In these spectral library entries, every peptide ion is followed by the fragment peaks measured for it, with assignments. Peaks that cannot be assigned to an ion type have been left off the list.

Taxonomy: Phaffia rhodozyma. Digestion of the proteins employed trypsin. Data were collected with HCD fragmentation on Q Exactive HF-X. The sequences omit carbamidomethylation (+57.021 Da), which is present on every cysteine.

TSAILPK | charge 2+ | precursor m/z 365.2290
628.4023=23 "y6",541.3702=28 "y5",470.3331=13 "y4",
357.2494=22 "y3",272.1602=12 "internal-SAI",260.1240=3 "b3",
244.1654=100 "y2",242.1132=11 "b3-H2O",226.1545=17 "y2-H2O",
189.0869=19 "b2",171.0763=13 "b2-H2O",161.0920=38 "a2",
147.1127=44 "y1",130.0863=41 "y1-NH3",129.1023=50 "y1-H2O"
Certainty: firm

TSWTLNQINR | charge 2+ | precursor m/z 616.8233
1044.5594=23 "y8",858.4789=80 "y7",841.4529=5 "y7-NH3",
757.4312=56 "y6",644.3480=58 "y5",627.3194=5 "y5-NH3",
530.3045=13 "y4",522.7825=5 "y8 2+",514.2705=5 "y8-NH3 2+",
488.2508=8 "internal-SWTL",476.2139=5 "b4",458.2029=9 "b4-H2O",
402.2465=17 "y3",375.1656=8 "b3",357.1556=18 "b3-H2O",
356.1942=5 "internal-LNQ",289.1619=19 "y2",288.1343=10 "internal-WT",
274.1184=5 "internal-SW",272.1354=4 "y2-NH3",270.1234=5 "internal-WT-H2O",
260.1391=5 "internal-WT-CO",246.1235=5 "internal-SW-CO",243.1097=6 "internal-NQ",
228.1342=4 "internal-LN",215.1391=6 "internal-TL",189.0869=73 "b2",
187.1440=9 "internal-TL-CO",175.1190=18 "y1",171.0764=13 "b2-H2O",
161.0920=18 "a2",159.0917=100 "imm. W"
Certainty: firm

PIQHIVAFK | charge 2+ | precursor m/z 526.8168
842.4892=14 "y7",714.4272=11 "y6",294.1813=9 "y2",
276.1700=10 "y2-H2O",211.1441=11 "b2",183.1491=40 "a2",
147.1128=34 "y1",130.0863=17 "y1-NH3",129.1023=28 "y1-H2O",
120.0809=100 "imm. F",110.0715=37 "imm. H"
Certainty: firm

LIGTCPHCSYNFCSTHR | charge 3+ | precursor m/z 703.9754
1331.5190=19 "y10",1171.4932=13 "y9",998.9158=9 "y16 2+",
942.3719=66 "y15 2+",933.8628=16 "y15-NH3 2+",933.3655=10 "y15-H2O 2+",
921.3976=7 "y7",913.8596=6 "y14 2+",863.3388=8 "y13 2+",
807.3552=10 "y6",783.3235=31 "y12 2+",734.7966=13 "y11 2+",
660.2878=13 "y5",500.2565=12 "y4",312.1766=7 "y2",
235.1188=13 "internal-PH",227.1751=20 "b2",199.1805=100 "a2",
175.1189=31 "y1",171.1129=7 "internal-IG",159.0766=6 "internal-GT",
136.0759=9 "imm. Y",133.0431=11 "imm. C(cam)",120.0811=6 "imm. F",
110.0715=8 "imm. H"
Certainty: firm